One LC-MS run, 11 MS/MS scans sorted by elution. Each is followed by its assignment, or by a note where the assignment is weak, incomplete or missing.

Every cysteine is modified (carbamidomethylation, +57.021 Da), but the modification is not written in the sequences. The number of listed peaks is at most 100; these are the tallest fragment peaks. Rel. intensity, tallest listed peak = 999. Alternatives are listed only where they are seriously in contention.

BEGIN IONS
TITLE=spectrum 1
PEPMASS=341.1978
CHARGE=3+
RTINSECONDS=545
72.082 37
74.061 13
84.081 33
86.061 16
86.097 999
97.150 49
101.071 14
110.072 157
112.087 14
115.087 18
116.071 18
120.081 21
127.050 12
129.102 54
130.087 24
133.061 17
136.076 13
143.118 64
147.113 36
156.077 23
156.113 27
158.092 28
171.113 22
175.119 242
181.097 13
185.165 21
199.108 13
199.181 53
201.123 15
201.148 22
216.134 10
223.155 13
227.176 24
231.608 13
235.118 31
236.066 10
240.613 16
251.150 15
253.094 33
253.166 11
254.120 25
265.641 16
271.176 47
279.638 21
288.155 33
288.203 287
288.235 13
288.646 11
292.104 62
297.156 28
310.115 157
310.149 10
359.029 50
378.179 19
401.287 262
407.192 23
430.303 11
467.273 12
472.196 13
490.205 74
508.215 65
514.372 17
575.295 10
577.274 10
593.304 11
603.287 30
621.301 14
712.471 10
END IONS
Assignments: 175.119: y1; 288.203: y2; 401.287: y3; 201.148: y3++; 514.372: y4; 712.471: y6; 310.115: b3; 508.215: b5; 621.301: b6; 158.092: y1-NH3; 271.176: y2-NH3; 292.104: b3-H2O; 490.205: b5-H2O; 603.287: b6-H2O; 593.304: a6; 171.113: int. PT-CO; 181.097: int. PT-H2O; 199.108: int. PT; 199.181: int. II-CO; 227.176: int. II; 235.118: int. HP; 253.094: int. DH; 74.061: imm(T); 86.097: imm(L/I); 110.072: imm(H); 112.087: imm(R-NH3)
Sequence: GDHPTIIIR [98%]

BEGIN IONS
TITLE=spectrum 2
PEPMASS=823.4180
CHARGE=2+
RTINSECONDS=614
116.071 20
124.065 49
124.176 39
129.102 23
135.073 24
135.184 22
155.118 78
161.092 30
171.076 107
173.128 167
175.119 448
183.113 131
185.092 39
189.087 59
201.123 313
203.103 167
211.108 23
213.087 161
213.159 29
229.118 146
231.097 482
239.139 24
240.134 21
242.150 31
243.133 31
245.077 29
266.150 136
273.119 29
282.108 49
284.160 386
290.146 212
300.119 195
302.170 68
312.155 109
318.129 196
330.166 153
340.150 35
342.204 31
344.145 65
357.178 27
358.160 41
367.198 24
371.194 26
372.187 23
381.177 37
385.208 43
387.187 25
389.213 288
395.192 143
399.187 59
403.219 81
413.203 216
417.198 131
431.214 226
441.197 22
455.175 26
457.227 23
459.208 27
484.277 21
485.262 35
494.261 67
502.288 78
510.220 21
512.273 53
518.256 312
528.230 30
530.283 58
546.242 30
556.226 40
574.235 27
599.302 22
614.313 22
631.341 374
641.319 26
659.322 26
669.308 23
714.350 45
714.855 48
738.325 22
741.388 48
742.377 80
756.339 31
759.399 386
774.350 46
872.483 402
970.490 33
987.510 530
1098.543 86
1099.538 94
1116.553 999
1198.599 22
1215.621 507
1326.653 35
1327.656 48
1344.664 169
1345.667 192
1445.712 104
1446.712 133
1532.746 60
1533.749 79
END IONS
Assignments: 175.119: y1; 290.146: y2; 389.213: y3; 518.256: y4; 631.341: y5; 759.399: y6; 872.483: y7; 987.510: y8; 494.261: y8++; 1116.553: y9; 1215.621: y10; 1344.664: y11; 1445.712: y12; 1532.746: y13; 201.123: b2; 302.170: b3; 431.214: b4; 530.283: b5; 659.322: b6; 774.350: b7; 273.119: y2-NH3; 372.187: y3-NH3; 614.313: y5-NH3; 741.388: y6-H2O; 742.377: y6-NH3; 970.490: y8-NH3; 1098.543: y9-H2O; 1198.599: y10-NH3; 1326.653: y11-H2O; 714.350: y12-H2O++; 183.113: b2-H2O; 284.160: b3-H2O; 413.203: b4-H2O; 512.273: b5-H2O; 641.319: b6-H2O; 756.339: b7-H2O; 173.128: a2; 403.219: a4; 502.288: a5; 161.092: int. ST-CO; 171.076: int. ST-H2O; 189.087: int. ST; 203.103: int. TE-CO; 211.108: int. EV-H2O; 213.087: int. TE-H2O; 229.118: int. EV; 231.097: int. TE; 242.150: int. LQ; 243.133: int. LE; 245.077: int. ED; 300.119: int. STE-H2O; 312.155: int. TEV-H2O; 318.129: int. STE; 330.166: int. TEV; 340.150: int. EVE-H2O; 342.204: int. LEV; 344.145: int. VED; 357.178: int. DLQ; 358.160: int. EVE; 371.194: int. QLE; 417.198: int. STEV; 457.227: int. VEDL; 459.208: int. TEVE; 484.277: int. LQLE; 714.855: y12-H2O++ iso1; 1099.538: y9-H2O iso1; 1327.656: y11-H2O iso1; 1345.667: y11 iso1; 1446.712: y12 iso1; 1533.749: y13 iso1
Sequence: LSTEVEDLQLEVDR [99%]

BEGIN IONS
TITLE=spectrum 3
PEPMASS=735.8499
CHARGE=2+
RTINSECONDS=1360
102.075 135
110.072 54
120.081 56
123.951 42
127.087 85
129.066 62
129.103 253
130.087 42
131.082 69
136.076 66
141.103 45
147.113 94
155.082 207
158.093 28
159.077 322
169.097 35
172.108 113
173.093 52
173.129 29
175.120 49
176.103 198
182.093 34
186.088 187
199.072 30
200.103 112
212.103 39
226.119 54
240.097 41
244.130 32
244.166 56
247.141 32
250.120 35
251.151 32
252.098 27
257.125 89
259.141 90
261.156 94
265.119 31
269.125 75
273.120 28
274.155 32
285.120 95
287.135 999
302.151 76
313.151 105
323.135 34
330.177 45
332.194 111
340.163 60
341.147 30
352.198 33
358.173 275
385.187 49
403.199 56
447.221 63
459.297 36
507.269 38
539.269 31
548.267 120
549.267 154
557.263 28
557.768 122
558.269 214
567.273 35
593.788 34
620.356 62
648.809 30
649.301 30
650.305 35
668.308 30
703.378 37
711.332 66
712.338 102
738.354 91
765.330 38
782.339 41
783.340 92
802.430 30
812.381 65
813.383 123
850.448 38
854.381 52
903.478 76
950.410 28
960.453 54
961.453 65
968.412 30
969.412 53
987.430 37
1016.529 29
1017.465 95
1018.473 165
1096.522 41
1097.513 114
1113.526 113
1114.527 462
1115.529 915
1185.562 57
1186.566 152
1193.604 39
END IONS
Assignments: 147.113: y1; 261.156: y2; 332.194: y3; 447.221: y4; 548.267: y5; 711.332: y6; 812.381: y7; 1113.526: y10; 557.263: y10++; 159.077: b2; 287.135: b3; 358.173: b4; 129.103: y1-H2O; 130.087: y1-NH3; 244.130: y2-NH3; 269.125: b3-H2O; 340.163: b4-H2O; 341.147: b4-NH3; 131.082: a2; 259.141: a3; 330.177: a4; 226.119: int. APG; 257.125: int. GQA; 302.151: int. PGF; 403.199: int. PGFT; 120.081: imm(F); 136.076: imm(Y)
Sequence: TGQAPGFTYTDANK [99%]

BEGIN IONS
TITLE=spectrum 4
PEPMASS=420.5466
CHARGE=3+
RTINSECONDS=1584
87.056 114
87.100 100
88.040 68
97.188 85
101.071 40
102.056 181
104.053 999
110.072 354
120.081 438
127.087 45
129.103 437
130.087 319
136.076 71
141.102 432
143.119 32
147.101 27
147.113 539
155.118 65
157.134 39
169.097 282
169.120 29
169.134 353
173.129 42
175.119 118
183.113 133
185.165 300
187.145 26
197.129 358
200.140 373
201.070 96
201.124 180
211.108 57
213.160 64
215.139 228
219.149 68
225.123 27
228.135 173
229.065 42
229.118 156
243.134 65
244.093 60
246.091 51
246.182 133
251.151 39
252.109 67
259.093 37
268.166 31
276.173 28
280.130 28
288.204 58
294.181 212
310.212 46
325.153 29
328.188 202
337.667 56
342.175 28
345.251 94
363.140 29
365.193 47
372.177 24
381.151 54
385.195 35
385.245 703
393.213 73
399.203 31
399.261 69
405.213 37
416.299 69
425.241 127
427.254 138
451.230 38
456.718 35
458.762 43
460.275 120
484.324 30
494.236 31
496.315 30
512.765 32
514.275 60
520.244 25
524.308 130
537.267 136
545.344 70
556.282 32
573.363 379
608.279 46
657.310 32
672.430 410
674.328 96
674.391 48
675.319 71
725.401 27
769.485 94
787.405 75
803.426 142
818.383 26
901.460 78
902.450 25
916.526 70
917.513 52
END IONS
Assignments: 147.113: y1; 294.181: y2; 537.267: y4; 674.328: y5; 337.667: y5++; 787.405: y6; 901.460: y7; 451.230: y7++; 246.091: b2; 129.103: y1-H2O; 130.087: y1-NH3; 276.173: y2-H2O; 405.213: y3-H2O; 520.244: y4-NH3; 556.282: y9-NH3++; 229.065: b2-NH3; 342.175: int. NLN; 363.140: int. HNE-H2O; 365.193: int. NLH; 381.151: int. HNE; 494.236: int. LHNE; 87.056: imm(N); 102.056: imm(E); 104.053: imm(M); 110.072: imm(H); 120.081: imm(F)
Sequence: MNLNLHNEFK [99%]

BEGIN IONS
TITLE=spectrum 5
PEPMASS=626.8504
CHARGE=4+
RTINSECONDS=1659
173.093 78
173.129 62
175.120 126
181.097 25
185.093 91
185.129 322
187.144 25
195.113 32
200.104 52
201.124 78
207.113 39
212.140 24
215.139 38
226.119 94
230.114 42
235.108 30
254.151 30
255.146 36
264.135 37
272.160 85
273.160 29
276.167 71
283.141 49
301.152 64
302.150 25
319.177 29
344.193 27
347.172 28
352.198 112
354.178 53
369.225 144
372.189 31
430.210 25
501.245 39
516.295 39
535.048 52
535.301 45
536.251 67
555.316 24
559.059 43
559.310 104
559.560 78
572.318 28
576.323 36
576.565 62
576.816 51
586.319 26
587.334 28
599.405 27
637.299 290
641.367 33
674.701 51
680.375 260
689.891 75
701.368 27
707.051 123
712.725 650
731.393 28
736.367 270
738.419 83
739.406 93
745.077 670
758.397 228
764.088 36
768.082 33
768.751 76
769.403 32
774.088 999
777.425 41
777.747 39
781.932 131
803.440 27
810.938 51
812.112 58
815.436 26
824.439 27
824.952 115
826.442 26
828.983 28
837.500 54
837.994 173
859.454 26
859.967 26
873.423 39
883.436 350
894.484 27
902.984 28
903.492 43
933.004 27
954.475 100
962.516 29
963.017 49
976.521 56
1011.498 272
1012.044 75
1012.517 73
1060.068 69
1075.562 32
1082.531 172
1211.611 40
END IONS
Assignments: 175.120: y1; 369.225: y3; 516.295: y4; 587.334: y5; 758.397: y7; 873.423: y8; 1211.611: y11; 824.952: y15++; 680.375: y18+++; 559.059: y20++++; 774.088: y21+++; 185.129: b2; 272.160: b3; 712.725: b20+++; 745.077: b21+++; 777.425: b22+++; 255.146: y2-NH3; 352.198: y3-NH3; 894.484: y16-NH3++; 963.017: y17-NH3++; 254.151: b3-H2O; 1060.068: b20-NH3++; 173.129: int. LS-CO; 185.093: int. SP; 195.113: int. PP; 201.124: int. LS; 226.119: int. PQ; 430.210: int. NAFP; 559.310: int. PHRPA
Sequence: ALSPPPHRPAIRPQLDGNAFPPR [99%]

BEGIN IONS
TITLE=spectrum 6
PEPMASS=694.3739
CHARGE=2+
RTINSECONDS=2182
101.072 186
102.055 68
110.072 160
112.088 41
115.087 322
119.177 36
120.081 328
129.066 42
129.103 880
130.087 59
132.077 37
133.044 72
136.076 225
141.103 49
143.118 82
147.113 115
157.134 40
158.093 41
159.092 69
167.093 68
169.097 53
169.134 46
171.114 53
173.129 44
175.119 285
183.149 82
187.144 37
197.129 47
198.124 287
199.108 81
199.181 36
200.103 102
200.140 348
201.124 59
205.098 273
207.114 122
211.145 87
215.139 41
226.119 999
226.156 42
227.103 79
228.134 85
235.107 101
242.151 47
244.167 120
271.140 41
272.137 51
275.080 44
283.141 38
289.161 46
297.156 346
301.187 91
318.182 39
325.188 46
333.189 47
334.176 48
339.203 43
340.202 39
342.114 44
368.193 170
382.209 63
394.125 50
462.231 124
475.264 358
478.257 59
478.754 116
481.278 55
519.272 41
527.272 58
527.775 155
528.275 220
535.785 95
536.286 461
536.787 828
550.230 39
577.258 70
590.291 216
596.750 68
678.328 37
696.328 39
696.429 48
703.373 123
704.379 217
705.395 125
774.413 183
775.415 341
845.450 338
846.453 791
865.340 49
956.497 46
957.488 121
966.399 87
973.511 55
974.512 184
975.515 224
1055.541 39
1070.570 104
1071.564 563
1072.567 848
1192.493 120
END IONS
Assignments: 175.119: y1; 289.161: y2; 475.264: y4; 590.291: y5; 703.373: y6; 774.413: y7; 845.450: y8; 973.511: y9; 1070.570: y10; 535.785: y10++; 205.098: b2; 318.182: b3; 158.093: y1-NH3; 272.137: y2-NH3; 478.257: y9-H2O++; 527.272: y10-NH3++; 101.072: imm(Q); 112.088: imm(R-NH3); 120.081: imm(F)
Sequence: FGIPQAAIDSVNR [99%]

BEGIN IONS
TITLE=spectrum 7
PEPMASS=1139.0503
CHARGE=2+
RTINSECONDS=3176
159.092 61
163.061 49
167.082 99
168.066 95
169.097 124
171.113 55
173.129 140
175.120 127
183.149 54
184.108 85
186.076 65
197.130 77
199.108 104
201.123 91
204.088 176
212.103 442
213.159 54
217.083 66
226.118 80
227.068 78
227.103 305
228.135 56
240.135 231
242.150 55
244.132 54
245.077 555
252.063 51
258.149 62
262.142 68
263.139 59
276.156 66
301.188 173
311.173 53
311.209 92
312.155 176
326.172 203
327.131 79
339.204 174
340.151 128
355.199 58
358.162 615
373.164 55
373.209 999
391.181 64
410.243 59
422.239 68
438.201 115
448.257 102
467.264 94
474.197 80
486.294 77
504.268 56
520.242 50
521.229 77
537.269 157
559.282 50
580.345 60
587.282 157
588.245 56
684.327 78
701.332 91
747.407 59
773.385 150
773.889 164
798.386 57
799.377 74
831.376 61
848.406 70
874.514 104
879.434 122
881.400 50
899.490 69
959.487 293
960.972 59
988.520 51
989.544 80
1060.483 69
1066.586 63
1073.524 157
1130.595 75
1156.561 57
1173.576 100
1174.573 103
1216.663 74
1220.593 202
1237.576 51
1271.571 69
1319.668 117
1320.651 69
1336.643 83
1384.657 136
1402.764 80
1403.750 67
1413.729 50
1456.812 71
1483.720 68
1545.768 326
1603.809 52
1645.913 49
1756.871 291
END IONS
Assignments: 276.156: y2; 373.209: y3; 486.294: y4; 747.407: y6; 959.487: y8; 1073.524: y9; 537.269: y9++; 1220.593: y10; 1319.668: y11; 1545.768: y13; 773.385: y13++; 1756.871: y15; 245.077: b2; 358.162: b3; 521.229: b4; 258.149: y2-H2O; 355.199: y3-H2O; 227.068: b2-H2O; 340.151: b3-H2O; 217.083: a2; 326.172: int. PEV; 327.131: int. NPD; 438.201: int. PNPE; 474.197: int. FNPD; 587.282: int. PEVFN; 773.889: y13++ iso1
Sequence: EDIYPNPEVFNPDNFIPEK [99%]

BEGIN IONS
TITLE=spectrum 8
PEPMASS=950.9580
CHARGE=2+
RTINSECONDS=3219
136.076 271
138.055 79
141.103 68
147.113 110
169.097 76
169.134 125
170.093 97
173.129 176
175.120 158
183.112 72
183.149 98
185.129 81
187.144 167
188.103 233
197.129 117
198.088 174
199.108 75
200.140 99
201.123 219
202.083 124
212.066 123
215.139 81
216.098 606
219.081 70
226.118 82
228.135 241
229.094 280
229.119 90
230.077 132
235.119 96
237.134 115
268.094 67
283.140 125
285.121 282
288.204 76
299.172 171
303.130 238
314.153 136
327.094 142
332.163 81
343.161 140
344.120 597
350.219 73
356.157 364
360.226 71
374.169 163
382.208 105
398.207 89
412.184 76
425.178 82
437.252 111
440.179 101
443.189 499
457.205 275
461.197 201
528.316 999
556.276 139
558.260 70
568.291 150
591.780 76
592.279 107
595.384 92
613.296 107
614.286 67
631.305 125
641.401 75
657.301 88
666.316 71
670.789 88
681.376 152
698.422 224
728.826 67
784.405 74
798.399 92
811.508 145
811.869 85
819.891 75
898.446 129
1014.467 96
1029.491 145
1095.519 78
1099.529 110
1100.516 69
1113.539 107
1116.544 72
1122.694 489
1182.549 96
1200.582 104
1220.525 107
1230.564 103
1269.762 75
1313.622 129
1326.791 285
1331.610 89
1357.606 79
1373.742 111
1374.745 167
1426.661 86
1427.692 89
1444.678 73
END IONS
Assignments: none made
Sequence: unassigned

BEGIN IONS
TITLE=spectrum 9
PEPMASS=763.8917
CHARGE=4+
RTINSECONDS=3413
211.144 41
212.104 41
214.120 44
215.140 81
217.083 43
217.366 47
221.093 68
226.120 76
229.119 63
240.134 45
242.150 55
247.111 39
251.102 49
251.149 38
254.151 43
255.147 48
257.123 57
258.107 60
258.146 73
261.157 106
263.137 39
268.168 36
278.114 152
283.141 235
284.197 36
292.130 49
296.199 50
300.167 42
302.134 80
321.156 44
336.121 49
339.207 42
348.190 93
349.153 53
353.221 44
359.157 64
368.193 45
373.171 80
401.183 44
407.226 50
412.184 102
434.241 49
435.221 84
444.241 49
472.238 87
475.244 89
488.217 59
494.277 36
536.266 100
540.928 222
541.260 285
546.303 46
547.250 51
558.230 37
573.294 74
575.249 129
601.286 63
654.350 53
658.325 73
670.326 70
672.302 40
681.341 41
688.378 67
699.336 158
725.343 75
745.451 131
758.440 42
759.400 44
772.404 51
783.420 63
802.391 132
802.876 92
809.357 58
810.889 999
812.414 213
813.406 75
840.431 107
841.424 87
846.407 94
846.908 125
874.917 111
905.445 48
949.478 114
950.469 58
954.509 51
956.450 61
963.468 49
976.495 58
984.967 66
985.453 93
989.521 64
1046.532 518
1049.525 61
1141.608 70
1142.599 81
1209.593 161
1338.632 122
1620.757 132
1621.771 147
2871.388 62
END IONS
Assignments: 261.157: y3; 348.190: y4; 435.221: y5; 536.266: y6; 699.336: y7; 812.414: y8; 949.478: y9; 475.244: y9++; 1046.532: y10; 1209.593: y11; 1338.632: y12; 1620.757: y15; 810.889: y15++; 540.928: y15+++; 846.407: y16++; 874.917: y17++; 956.450: y18++; 984.967: y19++; 258.146: b3; 373.171: b4; 472.238: b5; 658.325: b6; 1141.608: b11; 725.343: y13-NH3++; 240.134: b3-H2O; 840.431: b8-H2O; 221.093: int. GY; 226.120: int. GAP; 251.149: int. HL; 258.107: int. QE; 278.114: int. GYG; 283.141: int. PGQ; 284.197: int. LLG; 292.130: int. YGA; 302.134: int. SDV; 349.153: int. GYGA; 401.183: int. DVW; 412.184: int. PGQE; 488.217: int. SDVW; 575.249: int. PGQEY; 672.302: int. PGQEYP; 541.260: y15+++ iso1; 846.908: y16++ iso1; 1621.771: y15 iso1
Sequence: GISDVWISLLGYGAPGQEYPHLYTSSGGK [99%]

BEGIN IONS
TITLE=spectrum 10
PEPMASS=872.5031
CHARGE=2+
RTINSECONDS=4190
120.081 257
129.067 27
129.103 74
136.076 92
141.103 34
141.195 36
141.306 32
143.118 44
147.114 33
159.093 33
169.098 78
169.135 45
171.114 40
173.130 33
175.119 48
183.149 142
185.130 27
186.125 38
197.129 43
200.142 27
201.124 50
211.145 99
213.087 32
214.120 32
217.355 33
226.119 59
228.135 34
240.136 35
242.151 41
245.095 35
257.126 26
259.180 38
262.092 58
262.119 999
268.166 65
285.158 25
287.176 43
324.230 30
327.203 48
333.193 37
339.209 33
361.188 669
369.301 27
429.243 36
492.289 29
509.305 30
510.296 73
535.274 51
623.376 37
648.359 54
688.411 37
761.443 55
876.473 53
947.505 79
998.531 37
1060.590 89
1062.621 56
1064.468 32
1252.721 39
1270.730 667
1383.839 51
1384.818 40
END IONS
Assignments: 147.114: y1; 535.274: y5; 648.359: y6; 761.443: y7; 876.473: y8; 947.505: y9; 1060.590: y10; 1270.730: y12; 262.119: b2; 361.188: b3; 129.103: y1-H2O; 1252.721: y12-H2O; 245.095: b2-NH3; 333.193: a3; 173.130: int. LS-CO; 183.149: int. IP-CO; 185.130: int. LA; 186.125: int. NV-CO; 201.124: int. LS; 211.145: int. IP; 214.120: int. NV; 324.230: int. IPI; 327.203: int. NVI; 510.296: int. PILAD; 623.376: int. PILADI; 120.081: imm(F)
Sequence: FNVIPILADILSDSVK [99%]

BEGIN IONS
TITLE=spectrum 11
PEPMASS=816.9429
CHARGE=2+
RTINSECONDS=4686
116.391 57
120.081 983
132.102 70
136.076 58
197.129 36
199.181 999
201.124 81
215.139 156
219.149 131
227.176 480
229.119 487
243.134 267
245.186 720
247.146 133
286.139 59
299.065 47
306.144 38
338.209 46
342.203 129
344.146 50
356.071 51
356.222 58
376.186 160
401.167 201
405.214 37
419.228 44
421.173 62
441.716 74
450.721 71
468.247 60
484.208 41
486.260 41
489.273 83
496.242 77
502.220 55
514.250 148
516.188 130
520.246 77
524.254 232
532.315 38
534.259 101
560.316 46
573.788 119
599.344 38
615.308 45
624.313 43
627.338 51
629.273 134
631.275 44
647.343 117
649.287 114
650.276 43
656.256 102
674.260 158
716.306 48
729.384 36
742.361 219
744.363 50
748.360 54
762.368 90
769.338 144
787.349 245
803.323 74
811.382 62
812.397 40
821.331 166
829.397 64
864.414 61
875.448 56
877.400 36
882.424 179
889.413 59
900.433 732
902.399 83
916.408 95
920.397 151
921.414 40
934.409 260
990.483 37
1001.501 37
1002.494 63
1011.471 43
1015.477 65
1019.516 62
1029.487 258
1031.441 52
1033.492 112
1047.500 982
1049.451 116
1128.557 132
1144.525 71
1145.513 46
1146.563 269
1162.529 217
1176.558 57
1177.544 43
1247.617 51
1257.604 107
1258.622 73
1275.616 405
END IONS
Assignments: 132.102: y1; 245.186: y2; 227.176: b2; 514.250: b5; 627.338: b6; 742.361: b7; 829.397: b8; 900.433: b9; 1047.500: b10; 1146.563: b11; 1275.616: b12; 496.242: b5-H2O; 811.382: b8-H2O; 882.424: b9-H2O; 1029.487: b10-H2O; 1128.557: b11-H2O; 1257.604: b12-H2O; 199.181: a2; 599.344: a6; 1247.617: a12; 201.124: int. DL-CO; 215.139: int. EL-CO; 219.149: int. FV-CO; 229.119: int. DL; 243.134: int. EL; 247.146: int. FV; 286.139: int. IGD; 306.144: int. SAF; 342.203: int. VEL; 344.146: int. DDL; 376.186: int. FVE; 401.167: int. IGDD; 405.214: int. SAFV; 421.173: int. DSAF; 489.273: int. FVEL; 120.081: imm(F)
Sequence: IIGDDLDSAFVELIL [99%]

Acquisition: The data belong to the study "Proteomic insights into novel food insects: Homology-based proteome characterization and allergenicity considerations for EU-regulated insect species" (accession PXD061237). Experimental condition: material: dried whole insect powder. Proteins were subjected to digestion with trypsin. The instrument in this experiment was Q Exactive HF.